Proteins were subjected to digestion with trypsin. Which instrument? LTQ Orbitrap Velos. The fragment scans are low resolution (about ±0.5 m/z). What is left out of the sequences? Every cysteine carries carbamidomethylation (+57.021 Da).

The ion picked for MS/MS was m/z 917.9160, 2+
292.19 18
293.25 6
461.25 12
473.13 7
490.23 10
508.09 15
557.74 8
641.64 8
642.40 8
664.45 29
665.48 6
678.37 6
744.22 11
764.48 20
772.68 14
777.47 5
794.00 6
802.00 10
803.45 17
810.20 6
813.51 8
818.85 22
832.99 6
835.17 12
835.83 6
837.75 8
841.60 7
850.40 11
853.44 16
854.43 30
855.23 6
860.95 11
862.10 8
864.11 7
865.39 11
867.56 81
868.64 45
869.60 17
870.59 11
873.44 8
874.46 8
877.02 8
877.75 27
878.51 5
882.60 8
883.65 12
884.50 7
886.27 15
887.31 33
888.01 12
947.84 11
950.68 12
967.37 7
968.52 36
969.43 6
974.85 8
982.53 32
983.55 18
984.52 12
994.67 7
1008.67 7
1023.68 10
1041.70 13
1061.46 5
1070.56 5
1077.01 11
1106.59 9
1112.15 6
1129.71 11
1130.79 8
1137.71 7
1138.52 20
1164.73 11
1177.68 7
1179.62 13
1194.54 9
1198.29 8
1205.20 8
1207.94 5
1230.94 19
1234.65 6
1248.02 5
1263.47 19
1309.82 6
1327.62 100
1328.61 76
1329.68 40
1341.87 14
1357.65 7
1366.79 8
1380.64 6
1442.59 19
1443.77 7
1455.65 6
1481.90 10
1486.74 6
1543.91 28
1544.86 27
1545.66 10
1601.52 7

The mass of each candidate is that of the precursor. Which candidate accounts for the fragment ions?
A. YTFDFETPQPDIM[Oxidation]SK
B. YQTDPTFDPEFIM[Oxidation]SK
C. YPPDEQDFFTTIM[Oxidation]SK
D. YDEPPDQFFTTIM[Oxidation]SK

Answer B: YQTDPTFDPEFIM[Oxidation]SK. The b and y ions that match come to 4 for A, 17 for B, 3 for C and 3 for D.

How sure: almost certain, 99%
Peaks accounted for: [(1327.62, "y11"), (867.56, "y7"), (1328.61, "y11 13C"), (868.64, "y7 13C"), (968.52, "b8"), (982.53, "y8"), (664.45, "y11^2+"), (1543.91, "y13"), (1544.86, "y13 13C"), (1442.59, "y12"), (983.55, "y8 13C"), (292.19, "b2"), (853.44, "b7"), (508.09, "b4"), (772.68, "y13^2+"), (850.40, "y7-NH3"), (1129.71, "y9"), (490.23, "b4-H2O"), (1194.54, "b10"), (641.64, "y5"), (1130.79, "y9 13C"), (1177.68, "b10-NH3"), (1443.77, "y12 13C"), (969.43, "b8 13C"), (678.37, "a6"), (1309.82, "y11-H2O")]